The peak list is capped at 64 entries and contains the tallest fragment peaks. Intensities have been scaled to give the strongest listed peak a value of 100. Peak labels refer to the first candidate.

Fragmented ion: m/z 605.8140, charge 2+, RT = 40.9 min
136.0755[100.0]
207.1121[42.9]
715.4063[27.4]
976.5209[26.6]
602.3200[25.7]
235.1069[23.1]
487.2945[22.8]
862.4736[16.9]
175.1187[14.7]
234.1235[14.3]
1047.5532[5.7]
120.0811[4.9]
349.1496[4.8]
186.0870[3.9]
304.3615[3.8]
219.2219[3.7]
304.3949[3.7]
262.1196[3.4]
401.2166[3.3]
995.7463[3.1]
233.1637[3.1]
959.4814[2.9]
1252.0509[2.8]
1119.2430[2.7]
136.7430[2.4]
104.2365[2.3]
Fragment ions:
175.1187,y1 +R
487.2945,y4 +QAL
602.3200,y5 +D
715.4063,y6 +L
862.4736,y7 +F
976.5209,y8 +N
1047.5532,y9 +A
235.1069,b2 +YA
349.1496,b3 +N
959.4814,y8-NH3
207.1121,a2
186.0870,int AN
234.1235,int NF-CO
262.1196,int NF
120.0811,imm(F)
136.0755,imm(Y)
Top hit: YANFLDQALR
Match probability: 99%
PTMs: none; Mass error: -0.6 ppm; Backbone bonds with an ion: 7 of 9; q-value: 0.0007; Measured neutral mass: 1209.613 Da

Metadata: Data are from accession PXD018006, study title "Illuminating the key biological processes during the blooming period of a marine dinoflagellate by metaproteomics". The sample was taken from Prorocentrum donghaiense. Recorded for this sample: material: cells (field phytoplankton); setting: coastal sea, dinoflagellate bloom area; extract: tryptic peptides, high-pH reversed-phase fraction. Enzyme: trypsin. Data were collected with HCD fragmentation on Q Exactive HF.